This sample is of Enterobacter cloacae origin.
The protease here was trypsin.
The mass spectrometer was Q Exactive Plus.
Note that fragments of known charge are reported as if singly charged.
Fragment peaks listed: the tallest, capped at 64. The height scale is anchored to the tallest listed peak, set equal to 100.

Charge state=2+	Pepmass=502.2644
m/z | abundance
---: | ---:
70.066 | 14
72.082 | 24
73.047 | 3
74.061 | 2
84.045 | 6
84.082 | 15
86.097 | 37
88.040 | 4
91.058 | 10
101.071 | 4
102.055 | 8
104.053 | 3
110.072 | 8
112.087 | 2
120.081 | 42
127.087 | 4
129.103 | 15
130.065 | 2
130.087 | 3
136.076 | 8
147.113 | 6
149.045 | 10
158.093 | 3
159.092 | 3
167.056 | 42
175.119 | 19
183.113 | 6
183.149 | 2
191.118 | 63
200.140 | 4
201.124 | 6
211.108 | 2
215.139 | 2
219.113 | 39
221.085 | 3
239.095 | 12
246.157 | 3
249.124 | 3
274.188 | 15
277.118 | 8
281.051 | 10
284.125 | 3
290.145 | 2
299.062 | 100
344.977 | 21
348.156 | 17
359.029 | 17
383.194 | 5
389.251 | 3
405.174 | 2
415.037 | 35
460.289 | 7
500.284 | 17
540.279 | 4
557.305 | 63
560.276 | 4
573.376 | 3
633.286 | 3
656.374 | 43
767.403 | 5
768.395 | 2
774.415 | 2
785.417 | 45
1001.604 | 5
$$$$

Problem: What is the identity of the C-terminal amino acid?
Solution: The residue is arginine (R).

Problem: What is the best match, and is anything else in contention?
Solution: {"AFEVGPEVR": "almost certain, 99%"}

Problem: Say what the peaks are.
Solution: imm(P) = 70.066; imm(V) = 72.082; imm(E-H2O) = 84.045; imm(E) = 102.055; imm(R-NH3) = 112.087; imm(F) = 120.081; y1-NH3 = 158.093; y1 = 175.119; a2 = 191.118; b2 = 219.113; int(FE-CO) = 249.124; y2 = 274.188; int(FE) = 277.118; int(GPE) = 284.125; b3 = 348.156; int(EVGP) = 383.194; y4 = 500.284; y5-NH3 = 540.279; y5 = 557.305; y6 = 656.374; y7-H2O = 767.403; y7-NH3 = 768.395; y7 = 785.417

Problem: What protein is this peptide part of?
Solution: Purine nucleoside phosphorylase (yfiH, A0AAW6SCZ0), residues 161 to 169 (other genes whose proteins hold it: 7).

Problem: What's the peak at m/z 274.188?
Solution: That peak, m/z 274.188, is y2: the last 2 residues (VR), charge 1+.